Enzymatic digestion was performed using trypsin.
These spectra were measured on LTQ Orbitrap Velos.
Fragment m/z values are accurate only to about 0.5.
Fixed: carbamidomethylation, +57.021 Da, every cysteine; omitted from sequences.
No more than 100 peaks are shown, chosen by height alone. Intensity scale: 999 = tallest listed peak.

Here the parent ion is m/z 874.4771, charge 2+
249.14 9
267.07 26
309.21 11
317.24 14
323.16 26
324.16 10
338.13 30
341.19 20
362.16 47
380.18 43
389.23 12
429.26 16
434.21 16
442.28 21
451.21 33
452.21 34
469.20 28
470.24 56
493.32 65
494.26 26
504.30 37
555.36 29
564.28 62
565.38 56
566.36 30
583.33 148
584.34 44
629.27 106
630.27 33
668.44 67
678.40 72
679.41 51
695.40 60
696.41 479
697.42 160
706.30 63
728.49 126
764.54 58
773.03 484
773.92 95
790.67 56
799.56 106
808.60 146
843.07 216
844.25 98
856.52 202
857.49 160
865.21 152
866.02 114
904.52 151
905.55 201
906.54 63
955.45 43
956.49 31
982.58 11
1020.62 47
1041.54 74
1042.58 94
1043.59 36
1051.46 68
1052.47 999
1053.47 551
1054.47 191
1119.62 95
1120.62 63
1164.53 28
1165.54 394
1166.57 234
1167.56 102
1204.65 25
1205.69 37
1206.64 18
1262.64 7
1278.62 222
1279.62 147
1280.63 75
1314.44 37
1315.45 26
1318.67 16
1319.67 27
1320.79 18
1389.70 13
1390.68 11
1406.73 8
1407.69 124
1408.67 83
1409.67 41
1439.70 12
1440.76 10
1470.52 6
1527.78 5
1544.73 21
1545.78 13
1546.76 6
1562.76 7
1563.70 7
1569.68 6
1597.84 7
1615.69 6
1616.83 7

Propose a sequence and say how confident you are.
1) K(+4)AHEILPNLVCCSAK(+4) (confidence 0.99)

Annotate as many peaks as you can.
{"309.21": "y3", "323.16": "b3-H2O", "341.19": "b3", "442.28": "a4", "451.21": "y4-H2O", "469.20": "y4", "470.24": "b4", "555.36": "a5", "583.33": "b5", "584.34": "b5 isotope", "629.27": "y5", "630.27": "y5 isotope", "668.44": "a6", "678.40": "b6-H2O", "696.41": "b6", "697.42": "b6 isotope", "728.49": "y6", "773.03": "y13^2", "799.56": "b14^2 or y14-H2O^2", "808.60": "y14^2", "865.21": "parent-H2O^2", "955.45": "y8", "956.49": "y8 isotope", "1020.62": "b9", "1052.47": "y9", "1053.47": "y9 isotope", "1119.62": "b10", "1120.62": "b10 isotope", "1165.54": "y10", "1166.57": "y10 isotope", "1278.62": "y11", "1389.70": "y12-H2O", "1407.69": "y12", "1408.67": "y12 isotope", "1439.70": "b12", "1440.76": "b12 isotope", "1544.73": "y13", "1545.78": "y13 isotope"}

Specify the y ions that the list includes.
y3, y4, y5, y6, y8, y9, y10, y11, y12, y13 and y14.

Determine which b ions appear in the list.
b3, b4, b5, b6, b9, b10 and b12.